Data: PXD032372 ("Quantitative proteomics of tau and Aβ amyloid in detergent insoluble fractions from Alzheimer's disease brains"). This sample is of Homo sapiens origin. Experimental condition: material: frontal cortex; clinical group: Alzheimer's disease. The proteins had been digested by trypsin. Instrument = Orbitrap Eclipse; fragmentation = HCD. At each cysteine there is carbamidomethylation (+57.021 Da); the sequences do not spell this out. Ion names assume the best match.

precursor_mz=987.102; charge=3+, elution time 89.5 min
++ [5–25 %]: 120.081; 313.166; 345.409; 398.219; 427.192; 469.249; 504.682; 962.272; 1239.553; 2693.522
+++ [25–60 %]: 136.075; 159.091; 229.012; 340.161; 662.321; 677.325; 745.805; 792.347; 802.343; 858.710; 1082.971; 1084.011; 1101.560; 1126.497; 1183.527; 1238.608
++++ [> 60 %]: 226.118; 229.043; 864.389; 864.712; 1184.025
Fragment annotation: 677.325: y6; 792.347: y7 +D; 1101.560: y10 +LPV; 1238.608: y11 +H; 1082.971: y20^2; 1126.497: y21^2 +S; 1183.527: y22^2 +N; 864.389: y24^3 +PQ; 1184.025: b22-NH3^2; 340.161: int(PQN); 398.219: int(FHL); 427.192: int(PQNS); 120.081: imm F; 159.091: imm W
Potential peptides: {"[-17.0265]-QAWPQNSSSCGTEGTFHLPVDTGTENR": "fairly high, 90%"}
Modified residues: cyclisation to pyroglutamate on the N-terminus; Chemical formula: C124H183N37O46S; Intensity explained: 46%; Protein: Protein FAM168A (FAM168A, Q92567); Position in protein: 66-92; Neutral mass: 2958.284 Da; Order not shown by the fragments: Q1-W3, P4-Q5, S8-F16, L18-V20, T22-R27